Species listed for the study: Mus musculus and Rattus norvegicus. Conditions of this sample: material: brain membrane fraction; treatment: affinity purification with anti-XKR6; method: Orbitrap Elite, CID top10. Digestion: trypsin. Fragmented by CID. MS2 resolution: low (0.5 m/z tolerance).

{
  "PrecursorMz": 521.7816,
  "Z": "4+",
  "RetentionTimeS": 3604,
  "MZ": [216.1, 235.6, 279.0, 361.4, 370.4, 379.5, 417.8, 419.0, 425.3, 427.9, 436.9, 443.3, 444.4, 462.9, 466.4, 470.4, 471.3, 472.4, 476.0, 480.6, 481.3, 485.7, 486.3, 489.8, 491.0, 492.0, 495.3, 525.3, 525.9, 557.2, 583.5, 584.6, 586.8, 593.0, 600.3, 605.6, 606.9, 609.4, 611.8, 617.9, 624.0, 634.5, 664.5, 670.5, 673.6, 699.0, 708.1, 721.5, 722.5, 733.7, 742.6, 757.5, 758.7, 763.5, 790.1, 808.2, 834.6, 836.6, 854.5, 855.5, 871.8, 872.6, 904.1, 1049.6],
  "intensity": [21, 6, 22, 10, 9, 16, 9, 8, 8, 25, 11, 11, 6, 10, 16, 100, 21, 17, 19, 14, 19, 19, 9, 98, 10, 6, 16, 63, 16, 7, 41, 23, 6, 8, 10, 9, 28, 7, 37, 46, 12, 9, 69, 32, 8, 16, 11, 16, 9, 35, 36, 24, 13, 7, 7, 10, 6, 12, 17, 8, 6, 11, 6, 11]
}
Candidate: SQVVHVAQEAYDSSLPLIK - 0.99
Modifications: none; Chemical formula: C93H150N24O30; Theoretical neutral mass: 2083.0950 Da; Precursor error: +1.1 ppm; Share of listed intensity explained: 58%; Bonds covered: 10 of 18; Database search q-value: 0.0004; Observed mass: 2083.097 Da; Residues the ladder does not order: S1-Q2, V3-A7, P16-K19
Fragment ions:
* 470.4 = y4
* 235.6 = y4++
* 583.5 = y5 +L
* 670.5 = y6 +S
* 757.5 = y7 +S
* 379.5 = y7++
* 872.6 = y8 +D
* 436.9 = y8++
* 624.0 = y17+++
* 216.1 = b2 +SQ
* 721.5 = b7
* 361.4 = b7++
* 425.3 = b8++ +Q
* 489.8 = b9++ +E
* 1049.6 = b10 +A
* 525.3 = b10++
* 606.9 = b11++ +Y
* 664.5 = b12++ +D
* 708.1 = b13++ +S
* 808.2 = b15++ +SL
* 609.4 = y11-H2O++
* 699.0 = b13-H2O++
* 742.6 = b14-H2O++
* 904.1 = b17-H2O++
* 471.3 = y4 isotope
* 722.5 = b7 isotope
* 758.7 = y7 isotope